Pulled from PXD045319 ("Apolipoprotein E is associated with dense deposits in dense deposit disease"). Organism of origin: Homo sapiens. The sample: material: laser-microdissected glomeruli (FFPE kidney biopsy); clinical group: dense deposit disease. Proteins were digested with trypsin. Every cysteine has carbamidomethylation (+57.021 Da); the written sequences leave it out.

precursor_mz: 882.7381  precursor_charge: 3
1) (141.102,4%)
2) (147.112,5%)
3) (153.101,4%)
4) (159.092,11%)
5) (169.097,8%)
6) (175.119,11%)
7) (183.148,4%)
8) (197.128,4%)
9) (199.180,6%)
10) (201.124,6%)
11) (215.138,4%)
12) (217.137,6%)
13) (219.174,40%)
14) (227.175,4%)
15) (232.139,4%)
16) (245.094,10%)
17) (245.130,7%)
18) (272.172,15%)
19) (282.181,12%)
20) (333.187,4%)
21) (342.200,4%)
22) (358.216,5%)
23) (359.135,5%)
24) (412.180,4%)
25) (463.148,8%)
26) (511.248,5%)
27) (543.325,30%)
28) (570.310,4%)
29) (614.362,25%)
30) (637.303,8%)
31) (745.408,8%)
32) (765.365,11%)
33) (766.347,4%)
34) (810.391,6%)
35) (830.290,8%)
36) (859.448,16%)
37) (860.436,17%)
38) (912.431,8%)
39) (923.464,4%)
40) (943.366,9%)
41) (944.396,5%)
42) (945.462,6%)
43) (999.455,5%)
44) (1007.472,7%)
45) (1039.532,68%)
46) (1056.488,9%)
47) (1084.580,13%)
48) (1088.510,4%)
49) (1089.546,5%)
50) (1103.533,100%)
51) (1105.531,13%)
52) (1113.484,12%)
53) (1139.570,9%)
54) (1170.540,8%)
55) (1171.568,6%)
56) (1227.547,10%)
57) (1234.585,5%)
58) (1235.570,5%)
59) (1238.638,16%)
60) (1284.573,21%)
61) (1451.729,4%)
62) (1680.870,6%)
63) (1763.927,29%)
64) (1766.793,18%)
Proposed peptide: N[Deamidated]DYSYWLSTPALMPM[Oxidation]NMAPITGR (confidence 60%); or N[Deamidated]DYSYWLSTPALMP[Oxidation]MNMAPITGR (confidence 35%)
Organism: Homo sapiens
Assigned peaks for the first candidate: 175.119 -> y1, 232.139 -> y2, 333.187 -> y3, 543.325 -> y5, 614.362 -> y6, 745.408 -> y7, 859.448 -> y8, 1103.533 -> y10, 1234.585 -> y11, 830.290 -> b6, 943.366 -> b7, 1039.532 -> y10-CH4SO, 463.148 -> b4-H2O, 282.181 -> internal-PAL, 159.092 -> imm(W)